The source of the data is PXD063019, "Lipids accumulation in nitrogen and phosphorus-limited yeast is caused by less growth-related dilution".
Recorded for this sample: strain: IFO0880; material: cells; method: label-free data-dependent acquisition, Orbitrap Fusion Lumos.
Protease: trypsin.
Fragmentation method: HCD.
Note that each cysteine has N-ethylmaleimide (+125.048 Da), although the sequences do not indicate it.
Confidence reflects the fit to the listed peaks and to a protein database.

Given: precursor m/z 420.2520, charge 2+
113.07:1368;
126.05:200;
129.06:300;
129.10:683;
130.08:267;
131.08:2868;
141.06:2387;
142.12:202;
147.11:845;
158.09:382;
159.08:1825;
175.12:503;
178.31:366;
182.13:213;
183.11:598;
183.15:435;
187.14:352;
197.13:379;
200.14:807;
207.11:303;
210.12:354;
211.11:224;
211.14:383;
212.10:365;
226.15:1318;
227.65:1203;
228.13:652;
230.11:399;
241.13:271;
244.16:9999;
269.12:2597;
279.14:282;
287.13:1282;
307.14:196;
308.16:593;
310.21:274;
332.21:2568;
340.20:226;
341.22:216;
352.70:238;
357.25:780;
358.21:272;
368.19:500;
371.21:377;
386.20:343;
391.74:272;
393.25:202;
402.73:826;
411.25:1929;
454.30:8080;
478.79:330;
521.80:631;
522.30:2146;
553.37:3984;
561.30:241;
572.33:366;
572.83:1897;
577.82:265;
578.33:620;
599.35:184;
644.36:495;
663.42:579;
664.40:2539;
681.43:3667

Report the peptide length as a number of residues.
8 amino acid residues.

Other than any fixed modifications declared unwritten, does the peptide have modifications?
No reportable modification.

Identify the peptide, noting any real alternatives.
GTQVPLPK, firm, 99%

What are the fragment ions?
{"147.11": "y1", "244.16": "y2", "357.25": "y3", "454.30": "y4", "227.65": "y4²⁺", "553.37": "y5", "681.43": "y6", "341.22": "y6²⁺", "391.74": "y7²⁺", "159.08": "b2", "287.13": "b3", "386.20": "b4", "129.10": "y1-H2O", "130.08": "y1-NH3", "226.15": "y2-H2O", "664.40": "y6-NH3", "141.06": "b2-H2O", "269.12": "b3-H2O", "368.19": "b4-H2O", "578.33": "b6-H2O", "131.08": "a2", "358.21": "a4", "411.25": "p-H2O²⁺", "183.15": "int. PL-CO", "197.13": "int. VP", "200.14": "int. QV-CO", "211.14": "int. PL", "212.10": "int. TQ-H2O", "228.13": "int. QV", "230.11": "int. TQ", "310.21": "int. VPL"}

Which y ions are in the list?
y1, y2, y3, y4, y5, y6 and y7.

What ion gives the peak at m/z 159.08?
Identity of m/z 159.08: b2 - the first 2 residues (GT), charge 1+.

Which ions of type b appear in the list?
b2, b3 and b4.